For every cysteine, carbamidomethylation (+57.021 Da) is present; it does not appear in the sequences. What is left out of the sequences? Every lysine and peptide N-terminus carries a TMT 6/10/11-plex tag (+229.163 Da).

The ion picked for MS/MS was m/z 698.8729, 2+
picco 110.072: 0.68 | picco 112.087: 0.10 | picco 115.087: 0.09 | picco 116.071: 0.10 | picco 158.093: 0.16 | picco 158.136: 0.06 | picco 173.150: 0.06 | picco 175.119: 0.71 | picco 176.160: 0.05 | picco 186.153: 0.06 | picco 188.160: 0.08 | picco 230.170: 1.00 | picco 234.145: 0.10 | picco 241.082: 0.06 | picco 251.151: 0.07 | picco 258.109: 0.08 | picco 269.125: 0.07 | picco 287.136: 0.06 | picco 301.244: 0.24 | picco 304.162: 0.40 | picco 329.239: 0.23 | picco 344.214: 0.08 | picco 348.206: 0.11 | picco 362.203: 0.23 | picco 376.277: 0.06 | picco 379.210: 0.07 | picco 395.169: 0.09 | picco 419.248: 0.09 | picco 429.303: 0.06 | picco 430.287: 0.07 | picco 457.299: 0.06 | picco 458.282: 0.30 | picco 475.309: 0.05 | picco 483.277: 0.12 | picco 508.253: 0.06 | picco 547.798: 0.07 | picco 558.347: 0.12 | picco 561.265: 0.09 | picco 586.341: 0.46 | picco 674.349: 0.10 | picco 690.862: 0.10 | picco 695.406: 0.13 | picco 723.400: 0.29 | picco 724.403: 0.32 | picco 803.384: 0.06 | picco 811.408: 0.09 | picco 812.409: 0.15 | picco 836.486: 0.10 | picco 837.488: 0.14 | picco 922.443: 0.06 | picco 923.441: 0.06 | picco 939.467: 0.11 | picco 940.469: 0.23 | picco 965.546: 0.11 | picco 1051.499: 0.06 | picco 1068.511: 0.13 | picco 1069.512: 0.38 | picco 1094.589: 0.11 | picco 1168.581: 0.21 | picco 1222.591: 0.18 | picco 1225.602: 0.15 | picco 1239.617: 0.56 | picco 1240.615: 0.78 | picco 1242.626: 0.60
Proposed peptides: {"VEQHLQEER": "firm, 99%"}
Modifications: only the fixed ones
Monoisotopic mass: 1395.7309 Da
Precursor error: +0.2 ppm
Bonds covered: 7 of 8
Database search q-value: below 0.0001
Fragment ions:
m/z 110.07: H immonium
m/z 112.09: R-NH3 immonium
m/z 158.09: y1-NH3+
m/z 175.12: y1+
m/z 230.17: whole tag
m/z 287.14: y2-NH3+
m/z 301.24: a1+
m/z 304.16: y2+
m/z 329.24: b1+
m/z 362.20: b4++
m/z 379.21: int QHL
m/z 395.17: int EQH
m/z 430.29: a2+
m/z 458.28: b2+
m/z 508.25: int EQHL
m/z 558.35: a3+
m/z 561.27: y4+
m/z 586.34: b3+
m/z 674.35: y5+
m/z 695.41: a4+
m/z 723.40: b4+
m/z 811.41: y6+
m/z 836.49: b5+
m/z 922.44: y7-NH3+
m/z 923.44: y7-NH3+ M+1
m/z 939.47: y7+
m/z 1068.51: y8+

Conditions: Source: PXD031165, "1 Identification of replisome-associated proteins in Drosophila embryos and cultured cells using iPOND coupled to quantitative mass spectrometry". Origin (species): Drosophila melanogaster. Sample conditions: extract: iPOND streptavidin pull-down of EdU-labelled nascent chromatin; multiplexed conditions: EdU pulse and thymidine chase replicates. Proteins were cut into peptides with trypsin. Method used for fragmentation: HCD.